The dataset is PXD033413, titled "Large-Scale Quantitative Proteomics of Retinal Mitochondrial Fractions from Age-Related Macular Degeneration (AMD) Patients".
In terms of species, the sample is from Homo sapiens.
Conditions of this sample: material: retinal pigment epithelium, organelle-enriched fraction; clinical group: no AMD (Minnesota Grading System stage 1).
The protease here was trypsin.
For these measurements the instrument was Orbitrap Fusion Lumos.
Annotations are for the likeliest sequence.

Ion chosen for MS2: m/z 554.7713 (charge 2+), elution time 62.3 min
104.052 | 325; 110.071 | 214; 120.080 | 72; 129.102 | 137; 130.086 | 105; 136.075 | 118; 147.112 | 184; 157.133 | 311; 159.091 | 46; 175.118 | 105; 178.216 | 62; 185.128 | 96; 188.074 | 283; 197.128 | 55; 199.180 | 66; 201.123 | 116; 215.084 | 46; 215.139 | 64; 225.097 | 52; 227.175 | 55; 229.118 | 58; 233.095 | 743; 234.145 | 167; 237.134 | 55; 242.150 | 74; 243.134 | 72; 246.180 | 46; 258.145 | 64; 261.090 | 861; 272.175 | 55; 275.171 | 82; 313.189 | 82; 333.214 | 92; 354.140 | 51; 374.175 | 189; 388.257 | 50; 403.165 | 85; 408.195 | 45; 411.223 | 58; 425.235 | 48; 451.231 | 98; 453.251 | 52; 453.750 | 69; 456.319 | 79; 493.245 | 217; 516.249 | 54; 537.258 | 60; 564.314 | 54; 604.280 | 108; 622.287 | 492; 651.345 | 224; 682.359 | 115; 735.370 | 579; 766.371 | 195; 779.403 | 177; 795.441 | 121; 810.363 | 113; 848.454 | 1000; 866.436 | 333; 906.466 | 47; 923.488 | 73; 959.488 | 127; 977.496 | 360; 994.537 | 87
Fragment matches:
ion	m/z
y1 +K	147.112
y2 +S	234.145
y3 +V	333.214
y4 +C[Carbamidomethyl]	493.245
y5 +E	622.287
y6 +L	735.370
y7 +L	848.454
y8 +E	977.496
b2 +ME	261.090
b3 +L	374.175
y1-H2O	129.102
y1-NH3	130.086
y5-H2O	604.280
y8-H2O	959.488
a2	233.095
int LL-CO	199.180
int EL-CO	215.139
int LL	227.175
int EL	243.134
int LEC[Carbamidomethyl]	403.165
int LLEC[Carbamidomethyl]	516.249
M immonium	104.052
Proposed sequence: MELLEC[Carbamidomethyl]VSK
Certainty: confident
Modifications: carbamidomethylation on C6; Formula: C46H81N11O16S2; Mass error: -2.1 ppm; Bond coverage: 8 of 8; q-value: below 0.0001; From protein: Retinoschisin (RS1, O15537); Position in protein: 214-222; Residues whose order the peaks leave open: none